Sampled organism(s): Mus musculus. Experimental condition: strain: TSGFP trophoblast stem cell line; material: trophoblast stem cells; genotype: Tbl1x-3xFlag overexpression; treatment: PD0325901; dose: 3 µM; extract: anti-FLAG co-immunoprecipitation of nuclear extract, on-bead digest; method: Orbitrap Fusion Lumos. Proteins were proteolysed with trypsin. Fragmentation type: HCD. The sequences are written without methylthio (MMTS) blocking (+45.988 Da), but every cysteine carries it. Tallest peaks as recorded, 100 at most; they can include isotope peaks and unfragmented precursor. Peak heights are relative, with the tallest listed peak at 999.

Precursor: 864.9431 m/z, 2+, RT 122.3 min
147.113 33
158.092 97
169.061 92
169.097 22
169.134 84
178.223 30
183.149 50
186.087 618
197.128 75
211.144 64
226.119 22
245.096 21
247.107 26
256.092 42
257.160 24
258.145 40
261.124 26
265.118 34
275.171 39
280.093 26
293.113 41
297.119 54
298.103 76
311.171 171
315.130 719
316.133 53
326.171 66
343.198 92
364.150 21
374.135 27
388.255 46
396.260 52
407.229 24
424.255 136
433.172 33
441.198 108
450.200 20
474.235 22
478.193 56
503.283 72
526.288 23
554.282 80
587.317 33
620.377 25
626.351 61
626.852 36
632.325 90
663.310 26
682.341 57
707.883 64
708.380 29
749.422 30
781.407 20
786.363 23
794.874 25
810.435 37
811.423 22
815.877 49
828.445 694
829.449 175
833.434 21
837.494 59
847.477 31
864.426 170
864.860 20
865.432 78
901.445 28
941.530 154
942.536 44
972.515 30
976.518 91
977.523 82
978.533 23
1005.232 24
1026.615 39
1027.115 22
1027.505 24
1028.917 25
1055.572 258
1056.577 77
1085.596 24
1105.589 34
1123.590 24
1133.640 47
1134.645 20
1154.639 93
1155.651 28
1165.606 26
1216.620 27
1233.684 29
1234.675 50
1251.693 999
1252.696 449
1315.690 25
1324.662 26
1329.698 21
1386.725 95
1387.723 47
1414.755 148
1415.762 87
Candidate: NAEYPVNLPVEDIQK, high
Theoretical neutral mass: 1727.8730 Da; Cleavages seen: 12 of 14; Residues whose order the peaks leave open: N1-A2, P9-V10
Peak assignments:
| m/z | ion |
|---|---|
| 1251.693 | y11 |
| 315.130 | b3 |
| 828.445 | y7 |
| 186.087 | b2 |
| 1252.696 | y11 M+1 |
| 1055.572 | y9 |
| 829.449 | y7 M+1 |
| 311.171 | int(PVN) |
| 941.530 | y8 |
| 1414.755 | y12 |
| 424.255 | int(PVNL) |
| 441.198 | int(PVED) |
| 158.092 | a2 |
| 1154.639 | y10 |
| 169.061 | b2-NH3 |
| 632.325 | y5 |
| 1415.762 | y12 M+1 |
| 169.134 | int(PV-CO) |
| 554.282 | int(PVEDI) |
| 1056.577 | y9 M+1 |
| 298.103 | b3-NH3 |
| 197.128 | int(PV) |
| 503.283 | y4 |
| 326.171 | int(PVE) |
| 707.883 | y12^2 |
| 211.144 | int(LP) |
| 626.351 | y11^2 |
| 682.341 | int(PVEDIQ) |
| 478.193 | b4 |
| 297.119 | b3-H2O |
| 316.133 | b3 M+1 |
| 183.149 | int(LP-CO) |
| 1234.675 | y11-NH3 |
| 388.255 | y3 |
| 942.536 | y8 M+1 |
| 293.113 | int(EY) |
| 258.145 | y2-NH3 |
| 275.171 | y2 |
| 810.435 | y7-H2O |
| 626.852 | y11^2 M+1 |
| 265.118 | int(EY-CO) |
| 147.113 | y1 |
| 708.380 | y12^2 M+1 |
| 1233.684 | y11-H2O |
| 1155.651 | y10 M+1 |
| 901.445 | b8 |
| 261.124 | int(YP) |
| 620.377 | int(PVNLPV) |
| 257.160 | y2-H2O |
| 811.423 | y7-NH3 |
| 474.235 | int(YPVN) |
| 364.150 | int(AEY) |
| 450.200 | a4 |